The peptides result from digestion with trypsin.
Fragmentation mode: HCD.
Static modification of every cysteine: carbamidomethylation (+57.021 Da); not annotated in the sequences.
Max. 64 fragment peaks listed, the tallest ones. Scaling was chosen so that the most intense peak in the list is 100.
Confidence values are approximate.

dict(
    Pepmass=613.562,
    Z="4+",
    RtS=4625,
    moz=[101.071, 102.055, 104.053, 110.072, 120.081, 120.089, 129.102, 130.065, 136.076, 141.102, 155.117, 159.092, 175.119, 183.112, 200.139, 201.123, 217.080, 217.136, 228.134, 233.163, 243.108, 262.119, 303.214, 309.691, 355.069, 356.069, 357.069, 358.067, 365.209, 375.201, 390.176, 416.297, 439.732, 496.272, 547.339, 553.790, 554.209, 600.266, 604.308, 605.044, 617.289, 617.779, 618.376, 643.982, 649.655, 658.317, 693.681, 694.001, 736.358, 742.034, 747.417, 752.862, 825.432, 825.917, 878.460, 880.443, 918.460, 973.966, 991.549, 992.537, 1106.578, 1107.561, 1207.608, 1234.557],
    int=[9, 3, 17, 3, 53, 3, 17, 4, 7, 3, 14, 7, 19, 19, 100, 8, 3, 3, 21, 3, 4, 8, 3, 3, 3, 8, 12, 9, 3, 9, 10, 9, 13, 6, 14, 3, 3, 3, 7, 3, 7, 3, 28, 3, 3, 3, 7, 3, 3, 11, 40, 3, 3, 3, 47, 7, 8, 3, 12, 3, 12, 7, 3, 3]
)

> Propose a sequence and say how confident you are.
  NLFNQWKQNATDIMEAMLKR (confidence 0.99)

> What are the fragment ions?
Imm-Q 101.071
Imm-E 102.055
Imm-M 104.053
Imm-F 120.081
Imm-W 159.092
y1 175.119
a2 200.139
int TD 217.080
b2 228.134
int NQ 243.108
int FN 262.119
y2 303.214
y5 2+ 309.691
y6-H2O 2+ 365.209
b3 375.201
int FNQ 390.176
y3 416.297
y7 2+ 439.732
y8 2+ 496.272
y4 547.339
y9 2+ 553.790
y10 2+ 604.308
y5 618.376
y18 3+ 742.034
y6 747.417
y7 878.460
y8 991.549
y9 1106.578
y10 1207.608

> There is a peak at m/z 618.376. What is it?
At m/z 618.376: y5, corresponding to the last 5 residues (AMLKR), charge 1+.

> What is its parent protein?
A-kinase anchor protein 4 (AKAP4, Q5JQC9), residues 410 to 429.